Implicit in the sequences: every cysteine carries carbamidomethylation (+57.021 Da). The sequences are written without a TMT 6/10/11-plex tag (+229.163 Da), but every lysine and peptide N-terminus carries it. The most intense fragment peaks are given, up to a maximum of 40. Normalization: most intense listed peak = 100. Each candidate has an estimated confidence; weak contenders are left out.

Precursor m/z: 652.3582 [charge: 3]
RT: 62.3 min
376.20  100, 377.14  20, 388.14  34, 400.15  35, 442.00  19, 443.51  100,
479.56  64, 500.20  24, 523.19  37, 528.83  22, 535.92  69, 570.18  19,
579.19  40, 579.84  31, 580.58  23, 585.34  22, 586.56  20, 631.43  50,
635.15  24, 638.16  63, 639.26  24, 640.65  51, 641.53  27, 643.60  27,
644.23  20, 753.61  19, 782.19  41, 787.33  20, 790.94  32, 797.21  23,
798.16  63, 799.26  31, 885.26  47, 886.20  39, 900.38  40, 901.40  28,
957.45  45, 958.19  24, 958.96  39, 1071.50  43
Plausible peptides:
1. EILTTLGLSCDM[Oxidation]K (confidence 0.99)
Molecular formula: C78[13C]8H149N17[15N]2O27S2 | Monoisotopic mass: 1954.0521 Da | Error: +0.4 ppm | Explained intensity: 52% | Bonds covered: 10 of 12 | Protein match: Biotin--protein ligase (HLCS, P50747) | Location: 366-378 | Protein's organism: Homo sapiens | Measured neutral mass: 1954.053 Da | Stretches of unproven order: E1-L3
Marked peaks:
376.20  100 (y1), 377.14  20 (y1+i), 388.14  34 (unknown), 400.15  35 (unknown), 442.00  19 (unknown), 443.51  100 (unknown),
479.56  64 (b7^2), 500.20  24 (y6^2), 523.19  37 (y2), 528.83  22 (unknown), 535.92  69 (b8^2), 570.18  19 (b9-H2O^2),
579.19  40 (b9^2), 579.84  31 (unknown), 580.58  23 (unknown), 585.34  22 (b3), 586.56  20 (unknown), 631.43  50 (unknown),
635.15  24 (y9^2), 638.16  63 (y3), 639.26  24 (y3+i), 640.65  51 (unknown), 641.53  27 (unknown), 643.60  27 (unknown),
644.23  20 (unknown), 753.61  19 (unknown), 782.19  41 (unknown), 787.33  20 (b5), 790.94  32 (unknown), 797.21  23 (unknown),
798.16  63 (y4), 799.26  31 (y4+i), 885.26  47 (y5), 886.20  39 (unknown), 900.38  40 (b6), 901.40  28 (b6+i),
957.45  45 (b7), 958.19  24 (unknown), 958.96  39 (unknown), 1071.50  43 (unknown)

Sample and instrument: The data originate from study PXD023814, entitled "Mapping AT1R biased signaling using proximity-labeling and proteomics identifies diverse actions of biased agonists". Sample organism: Homo sapiens. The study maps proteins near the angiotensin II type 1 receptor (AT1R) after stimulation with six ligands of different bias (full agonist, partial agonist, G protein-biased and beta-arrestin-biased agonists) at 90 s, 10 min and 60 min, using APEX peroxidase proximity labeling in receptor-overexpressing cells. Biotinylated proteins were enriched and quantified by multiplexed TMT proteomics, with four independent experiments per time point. Sample conditions: material: cells (streptavidin-enriched proximity-labeled proteins); genotype: doxycycline-inducible AT1R-APEX overexpression; extract: biotin-streptavidin enrichment; method: TMT multiplexed labeling, Orbitrap. Protease used: trypsin. The fragments were produced by CID. Fragment tolerance: 0.5 m/z.